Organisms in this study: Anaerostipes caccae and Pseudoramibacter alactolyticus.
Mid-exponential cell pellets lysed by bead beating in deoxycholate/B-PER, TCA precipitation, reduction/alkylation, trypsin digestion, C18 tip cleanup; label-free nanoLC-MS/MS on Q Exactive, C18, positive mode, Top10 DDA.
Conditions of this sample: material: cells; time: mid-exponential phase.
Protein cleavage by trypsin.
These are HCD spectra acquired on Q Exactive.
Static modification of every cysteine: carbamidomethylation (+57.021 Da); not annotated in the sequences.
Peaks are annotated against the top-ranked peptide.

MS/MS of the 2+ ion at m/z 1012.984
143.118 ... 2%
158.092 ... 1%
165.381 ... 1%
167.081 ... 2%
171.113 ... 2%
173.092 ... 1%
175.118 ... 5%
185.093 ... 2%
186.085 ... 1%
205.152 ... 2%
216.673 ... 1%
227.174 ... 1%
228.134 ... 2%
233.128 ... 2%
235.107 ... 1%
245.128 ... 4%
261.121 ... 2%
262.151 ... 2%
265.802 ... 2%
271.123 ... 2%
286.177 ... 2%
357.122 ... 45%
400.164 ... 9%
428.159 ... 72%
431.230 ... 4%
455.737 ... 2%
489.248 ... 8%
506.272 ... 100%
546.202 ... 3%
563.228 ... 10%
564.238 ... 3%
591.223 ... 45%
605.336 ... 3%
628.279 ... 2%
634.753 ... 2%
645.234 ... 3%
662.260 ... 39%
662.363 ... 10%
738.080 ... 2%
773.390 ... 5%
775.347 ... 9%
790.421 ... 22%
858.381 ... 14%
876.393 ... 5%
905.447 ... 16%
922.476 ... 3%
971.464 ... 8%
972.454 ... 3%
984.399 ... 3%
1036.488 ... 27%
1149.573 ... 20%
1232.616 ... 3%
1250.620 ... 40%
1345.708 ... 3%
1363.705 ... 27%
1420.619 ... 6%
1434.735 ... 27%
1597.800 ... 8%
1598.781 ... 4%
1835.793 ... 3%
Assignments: y1 175.12, y2 262.15, y4 506.27, y5 605.34, y6 662.36, y7 790.42, y8 905.45, y9 1036.49, y10 1149.57, y11 1250.62, y12 1363.71, y13 1434.74, y14 1597.80, b3 357.12, b4 428.16, b5 591.22, b6 662.26, b7 775.35, b8 876.39, b13 1420.62, y1-NH3 158.09, y4-NH3 489.25, y7-NH3 773.39, y11-H2O 1232.62, b6-NH3 645.23, b8-H2O 858.38, b9-H2O 971.46, b9-NH3 972.45, a4 400.16, a5 563.23, internal AY 235.11, internal PF 245.13, internal ALT 286.18, internal VPFS 431.23
Putative peptide: [-17.0265]-QMNAYALTLMDQGVPFSR
P(correct): 0.99
Mods: cyclisation to pyroglutamate on the N-terminus
Matched intensity: 92%
Backbone bonds with an ion: 14 of 17
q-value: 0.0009
Protein match: Acyl-CoA dehydrogenase, C-terminal domain protein (HMP0721_1528, E6MHP3)
Observed mass: 2023.953 Da
Order not fixed by the main ion series: Q1-N3, P15-F16